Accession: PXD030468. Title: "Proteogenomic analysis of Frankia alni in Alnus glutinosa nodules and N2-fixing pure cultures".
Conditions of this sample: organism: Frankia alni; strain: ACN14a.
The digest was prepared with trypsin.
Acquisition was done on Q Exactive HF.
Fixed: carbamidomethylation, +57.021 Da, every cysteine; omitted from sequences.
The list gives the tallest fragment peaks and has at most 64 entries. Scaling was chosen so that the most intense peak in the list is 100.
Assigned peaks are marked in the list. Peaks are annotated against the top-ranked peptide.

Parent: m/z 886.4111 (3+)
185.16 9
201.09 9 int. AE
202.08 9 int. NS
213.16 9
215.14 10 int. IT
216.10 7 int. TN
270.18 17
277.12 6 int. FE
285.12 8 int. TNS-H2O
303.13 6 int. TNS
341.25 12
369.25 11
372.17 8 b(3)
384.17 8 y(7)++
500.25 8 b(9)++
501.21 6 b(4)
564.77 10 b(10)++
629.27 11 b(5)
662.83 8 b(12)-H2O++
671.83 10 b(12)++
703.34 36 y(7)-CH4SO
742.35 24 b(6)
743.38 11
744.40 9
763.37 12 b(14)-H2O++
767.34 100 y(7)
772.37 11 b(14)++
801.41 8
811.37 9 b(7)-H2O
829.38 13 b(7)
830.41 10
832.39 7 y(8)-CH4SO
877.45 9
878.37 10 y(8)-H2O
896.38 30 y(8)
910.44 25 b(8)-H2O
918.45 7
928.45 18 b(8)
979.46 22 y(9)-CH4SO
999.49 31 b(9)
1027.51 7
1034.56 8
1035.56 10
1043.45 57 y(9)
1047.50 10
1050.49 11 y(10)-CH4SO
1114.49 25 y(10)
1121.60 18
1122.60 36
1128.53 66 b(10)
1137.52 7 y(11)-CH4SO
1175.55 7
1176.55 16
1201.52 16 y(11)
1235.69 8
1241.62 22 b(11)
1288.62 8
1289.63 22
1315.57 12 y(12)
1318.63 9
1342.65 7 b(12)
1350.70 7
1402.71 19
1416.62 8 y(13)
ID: AYHEQLSVAEITNSAFEPSSMM(+15.99)AK
Chance of being right: 50%
Next best: AYHEQLSVAEITNSAFEPSSM(+15.99)MAK, probability 45%
The doubt is over which residue is modified.
Neutral mass: 2656.211 Da